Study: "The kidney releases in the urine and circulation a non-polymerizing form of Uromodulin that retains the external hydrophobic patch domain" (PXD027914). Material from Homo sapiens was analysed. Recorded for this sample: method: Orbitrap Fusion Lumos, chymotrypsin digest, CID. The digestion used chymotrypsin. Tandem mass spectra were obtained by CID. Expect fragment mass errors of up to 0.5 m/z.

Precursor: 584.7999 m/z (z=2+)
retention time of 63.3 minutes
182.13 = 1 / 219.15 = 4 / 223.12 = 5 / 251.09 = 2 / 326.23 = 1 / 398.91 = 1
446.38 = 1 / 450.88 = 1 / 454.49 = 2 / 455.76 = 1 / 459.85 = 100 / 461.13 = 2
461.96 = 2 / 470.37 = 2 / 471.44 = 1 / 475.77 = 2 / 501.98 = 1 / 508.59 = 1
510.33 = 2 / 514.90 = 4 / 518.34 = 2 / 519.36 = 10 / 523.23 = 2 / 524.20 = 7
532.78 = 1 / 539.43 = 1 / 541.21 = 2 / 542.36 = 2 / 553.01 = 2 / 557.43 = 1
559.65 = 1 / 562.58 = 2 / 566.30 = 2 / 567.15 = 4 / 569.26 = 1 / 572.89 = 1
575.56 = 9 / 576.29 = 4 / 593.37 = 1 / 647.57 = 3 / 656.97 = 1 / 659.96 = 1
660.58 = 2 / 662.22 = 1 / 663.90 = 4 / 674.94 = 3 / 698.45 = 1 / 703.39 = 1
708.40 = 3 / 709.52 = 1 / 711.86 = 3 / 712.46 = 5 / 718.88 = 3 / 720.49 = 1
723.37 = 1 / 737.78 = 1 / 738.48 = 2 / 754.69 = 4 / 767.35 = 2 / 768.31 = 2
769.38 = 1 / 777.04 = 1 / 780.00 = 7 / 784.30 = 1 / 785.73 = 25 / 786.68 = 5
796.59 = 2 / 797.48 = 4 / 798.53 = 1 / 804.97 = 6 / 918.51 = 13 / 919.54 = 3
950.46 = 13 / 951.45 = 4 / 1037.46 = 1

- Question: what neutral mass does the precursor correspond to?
  First m/z − 1.00728, then × 2: 1167.585 Da.

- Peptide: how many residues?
  Residue count: 10.

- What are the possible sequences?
  SYPLDM(+15.99)KVSL
Chance of being right: 0.99

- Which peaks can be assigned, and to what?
  219.15 -> y(2), 223.12 -> a(2), 251.09 -> b(2), 459.85 -> y(8)^2+, 475.77 -> b(8)^2+, 519.36 -> b(9)^2+, 575.56 -> prec-H2O^2+, 708.40 -> y(6), 709.52 -> y(6) iso1, 918.51 -> y(8), 919.54 -> y(8) iso1, 950.46 -> b(8), 951.45 -> b(8) iso1

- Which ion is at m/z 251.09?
  m/z 251.09 = b(2); the first 2 residues (SY), charge 1+.

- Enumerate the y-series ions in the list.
  y2, y6 and y8.